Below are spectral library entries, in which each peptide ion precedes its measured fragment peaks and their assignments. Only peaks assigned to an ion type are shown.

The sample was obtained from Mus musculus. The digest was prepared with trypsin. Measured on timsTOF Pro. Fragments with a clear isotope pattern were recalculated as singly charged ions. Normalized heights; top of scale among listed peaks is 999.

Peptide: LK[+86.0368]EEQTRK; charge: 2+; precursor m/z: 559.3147
x=386.705 y=45 = y6-H2O(2+)
x=439.250 y=19 = b3-H2O
x=502.762 y=29 = y7(2+)
x=532.321 y=32 = y4
x=586.317 y=17 = b4
x=644.339 y=44 = y5-NH3
x=661.365 y=225 = y5
x=790.415 y=150 = y6
x=1004.536 y=21 = y7
x=1117.619 y=999 = prec
Confidence in the match: 0.90